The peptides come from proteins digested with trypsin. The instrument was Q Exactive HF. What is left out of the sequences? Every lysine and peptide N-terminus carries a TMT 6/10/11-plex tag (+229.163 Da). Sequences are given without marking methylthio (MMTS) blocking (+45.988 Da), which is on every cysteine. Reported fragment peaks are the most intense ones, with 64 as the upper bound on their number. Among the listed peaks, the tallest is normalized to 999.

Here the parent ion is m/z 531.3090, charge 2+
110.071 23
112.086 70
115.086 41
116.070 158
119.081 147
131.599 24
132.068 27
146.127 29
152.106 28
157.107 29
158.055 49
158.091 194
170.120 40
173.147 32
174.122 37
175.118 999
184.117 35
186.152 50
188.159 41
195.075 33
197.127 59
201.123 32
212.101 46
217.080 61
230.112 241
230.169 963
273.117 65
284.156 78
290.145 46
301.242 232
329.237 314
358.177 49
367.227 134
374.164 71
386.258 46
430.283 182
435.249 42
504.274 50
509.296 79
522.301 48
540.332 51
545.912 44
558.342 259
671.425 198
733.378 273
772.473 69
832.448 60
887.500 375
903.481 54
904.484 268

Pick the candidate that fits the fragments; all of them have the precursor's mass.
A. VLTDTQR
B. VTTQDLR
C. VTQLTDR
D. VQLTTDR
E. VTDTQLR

Selected: C, VTQLTDR.

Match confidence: confident, 99%
Annotation:
Imm-R-NH3 112.086
y1-H2O 157.107
y1-NH3 158.091
y1 175.118
TQ-H2O internal 212.101
TD internal 217.080
TQ internal 230.112
intact tag 230.169
y2-NH3 273.117
y2 290.145
a1 301.242
b1 329.237
y3-NH3 374.164
b2 430.283
y4 504.274
parent-H2O(2+) 522.301
b3-H2O 540.332
b3 558.342
b4 671.425
y6 733.378
b5 772.473
b6 887.500